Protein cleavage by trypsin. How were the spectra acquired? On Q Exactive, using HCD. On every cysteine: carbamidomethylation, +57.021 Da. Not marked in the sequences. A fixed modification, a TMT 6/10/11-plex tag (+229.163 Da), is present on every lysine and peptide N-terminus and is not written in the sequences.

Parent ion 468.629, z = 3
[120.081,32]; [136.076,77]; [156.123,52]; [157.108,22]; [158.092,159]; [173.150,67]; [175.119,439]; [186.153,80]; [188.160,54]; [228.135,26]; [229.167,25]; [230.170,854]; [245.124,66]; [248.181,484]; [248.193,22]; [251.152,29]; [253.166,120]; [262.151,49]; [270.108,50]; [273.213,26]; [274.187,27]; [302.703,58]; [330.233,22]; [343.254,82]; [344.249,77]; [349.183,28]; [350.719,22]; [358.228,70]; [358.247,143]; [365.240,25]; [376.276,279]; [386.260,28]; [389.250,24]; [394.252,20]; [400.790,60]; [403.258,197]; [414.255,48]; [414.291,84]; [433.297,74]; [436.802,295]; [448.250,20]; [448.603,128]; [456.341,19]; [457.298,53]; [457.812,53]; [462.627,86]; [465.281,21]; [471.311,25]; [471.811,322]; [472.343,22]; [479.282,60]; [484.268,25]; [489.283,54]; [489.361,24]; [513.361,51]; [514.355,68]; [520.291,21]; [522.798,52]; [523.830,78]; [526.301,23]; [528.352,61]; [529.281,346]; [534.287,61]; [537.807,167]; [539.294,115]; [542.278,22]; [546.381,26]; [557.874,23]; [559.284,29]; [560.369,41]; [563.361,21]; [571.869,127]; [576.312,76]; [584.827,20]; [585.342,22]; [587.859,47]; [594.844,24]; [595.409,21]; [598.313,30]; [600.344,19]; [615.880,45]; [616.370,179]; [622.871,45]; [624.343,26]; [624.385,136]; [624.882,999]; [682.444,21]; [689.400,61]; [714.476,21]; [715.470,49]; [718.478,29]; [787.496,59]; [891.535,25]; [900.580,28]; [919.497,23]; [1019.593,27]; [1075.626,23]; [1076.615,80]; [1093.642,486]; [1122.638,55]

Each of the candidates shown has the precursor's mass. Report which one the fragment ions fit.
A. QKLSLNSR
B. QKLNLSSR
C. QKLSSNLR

Candidate B: QKLNLSSR. b and y ion matches: 9 for A, 11 for B and 7 for C.

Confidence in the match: 99%
Matched peaks: y1-H2O (157.108) | y1-NH3 (158.092) | y1 (175.119) | tag ion (230.170) | y2-NH3 (245.124) | y2 (262.151) | a1 (330.233) | y3 (349.183) | b1 (358.228) | b2++ (358.247) | parent-H2O+++ (462.627) | b4++ (471.811) | y7++ (523.830) | b5++ (528.352) | y5-NH3 (559.284) | b6-NH3++ (563.361) | b6++ (571.869) | y5 (576.312) | y6 (689.400)